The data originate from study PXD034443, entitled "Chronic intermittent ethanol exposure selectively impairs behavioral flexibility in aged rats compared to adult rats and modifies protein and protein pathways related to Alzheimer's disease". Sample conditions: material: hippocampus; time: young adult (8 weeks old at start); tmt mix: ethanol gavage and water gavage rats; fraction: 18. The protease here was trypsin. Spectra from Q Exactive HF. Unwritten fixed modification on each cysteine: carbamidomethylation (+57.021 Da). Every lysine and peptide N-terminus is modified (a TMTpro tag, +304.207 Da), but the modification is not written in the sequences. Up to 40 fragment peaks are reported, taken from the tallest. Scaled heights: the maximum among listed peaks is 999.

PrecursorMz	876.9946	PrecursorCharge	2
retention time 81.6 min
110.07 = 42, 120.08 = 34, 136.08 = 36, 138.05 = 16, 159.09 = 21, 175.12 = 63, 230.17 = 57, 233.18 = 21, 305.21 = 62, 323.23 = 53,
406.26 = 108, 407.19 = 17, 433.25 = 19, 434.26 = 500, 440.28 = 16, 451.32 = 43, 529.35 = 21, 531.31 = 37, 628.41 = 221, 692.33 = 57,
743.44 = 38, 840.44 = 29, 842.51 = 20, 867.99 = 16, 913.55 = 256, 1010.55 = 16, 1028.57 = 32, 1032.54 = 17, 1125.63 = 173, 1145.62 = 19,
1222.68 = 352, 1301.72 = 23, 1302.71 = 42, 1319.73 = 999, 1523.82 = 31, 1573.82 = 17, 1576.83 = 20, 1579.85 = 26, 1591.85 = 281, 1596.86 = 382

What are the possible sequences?
EPPPDAVDVAGLLR
Reliability: almost certain, 99%

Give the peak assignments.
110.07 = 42 [n/a], 120.08 = 34 [n/a], 136.08 = 36 [n/a], 138.05 = 16 [n/a], 159.09 = 21 [n/a], 175.12 = 63 [y1+], 230.17 = 57 [n/a], 233.18 = 21 [n/a], 305.21 = 62 [whole tag], 323.23 = 53 [n/a],
406.26 = 108 [a1+], 407.19 = 17 [int. PPPD], 433.25 = 19 [n/a], 434.26 = 500 [b1+], 440.28 = 16 [n/a], 451.32 = 43 [n/a], 529.35 = 21 [y5+], 531.31 = 37 [b2+], 628.41 = 221 [y6+], 692.33 = 57 [n/a],
743.44 = 38 [y7+], 840.44 = 29 [b5+], 842.51 = 20 [y8+], 867.99 = 16 [prec-H2O++], 913.55 = 256 [y9+], 1010.55 = 16 [b7+], 1028.57 = 32 [y10+], 1032.54 = 17 [n/a], 1125.63 = 173 [y11+], 1145.62 = 19 [n/a],
1222.68 = 352 [y12+], 1301.72 = 23 [y13-H2O+], 1302.71 = 42 [y13-NH3+], 1319.73 = 999 [y13+], 1523.82 = 31 [n/a], 1573.82 = 17 [n/a], 1576.83 = 20 [n/a], 1579.85 = 26 [n/a], 1591.85 = 281 [n/a], 1596.86 = 382 [n/a]

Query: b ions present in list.
b1, b2, b5 and b7.

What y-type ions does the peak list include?
y1, y5, y6, y7, y8, y9, y10, y11, y12 and y13.

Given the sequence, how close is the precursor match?
The calculated m/z is 876.9944, so the error is +0.2 ppm.

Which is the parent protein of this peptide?
Malonyl-CoA-acyl carrier protein transacylase (Mcat, D3ZPF2), residues 25 to 38.